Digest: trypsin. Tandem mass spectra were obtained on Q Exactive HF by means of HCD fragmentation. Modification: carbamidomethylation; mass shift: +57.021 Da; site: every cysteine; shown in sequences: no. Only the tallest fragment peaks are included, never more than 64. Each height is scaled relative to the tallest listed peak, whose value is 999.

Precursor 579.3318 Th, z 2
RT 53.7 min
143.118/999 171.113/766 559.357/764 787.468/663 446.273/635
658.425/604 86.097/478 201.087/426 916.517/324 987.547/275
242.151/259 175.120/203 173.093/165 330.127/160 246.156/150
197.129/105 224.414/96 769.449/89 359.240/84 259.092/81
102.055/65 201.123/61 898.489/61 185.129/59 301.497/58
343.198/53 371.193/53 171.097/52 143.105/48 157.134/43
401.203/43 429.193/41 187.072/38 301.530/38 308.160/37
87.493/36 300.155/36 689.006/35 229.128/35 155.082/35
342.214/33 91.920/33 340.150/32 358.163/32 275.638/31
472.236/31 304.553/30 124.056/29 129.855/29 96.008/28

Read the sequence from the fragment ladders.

The neutral mass of the precursor (m/z 579.3318, 2+) is 1156.649 Da.

In the y series, reading runs from the C-terminus and begins at water plus a proton (19.018):
y1 175.120: +156.102 = R
y2 246.156: +71.036 = A
y3 359.240: +113.084 = L/I
y4 446.273: +87.033 = S
y5 559.357: +113.084 = L/I
y6 658.425: +99.068 = V
y7 787.468: +129.043 = E
y8 916.517: +129.049 = E
y9 987.547: +71.030 = A
Gap between the last y ion and the whole peptide (MH+): 170.11 = a gap that could be A + V, or G + L/I

From the N-terminus, the b series, with one proton (1.007) as its origin:
b2 171.113: +170.106 = a gap that could be A + V, or G + L/I
b3 242.151: +71.038 = A
b4 371.193: +129.042 = E

From these steps alone: <gap 170.106>AEEVLSLAR. Read L as L or I.

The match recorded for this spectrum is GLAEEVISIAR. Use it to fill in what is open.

GL accounts for the 170.106 gap (calc. 170.106).
Whole peptide: calculated 1156.645 Da, measured 1156.649.

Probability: 0.99
Fragment annotation:
143.12: a(2)
171.11: b(2)
559.36: y(5)
787.47: y(7)
446.27: y(4)
658.43: y(6)
86.10: imm. L/I
201.09: int(AE)
916.52: y(8)
987.55: y(9)
242.15: b(3)
175.12: y(1)
173.09: int(AE-CO)
246.16: y(2)
359.24: y(3)
259.09: int(EE)
102.06: imm. E
201.12: int(IS)
185.13: int(LA)
343.20: a(4)
371.19: b(4)
157.13: int(LA-CO)
229.13: y(2)-NH3
342.21: y(3)-NH3
340.15: int(EEV-H2O)
358.16: int(EEV)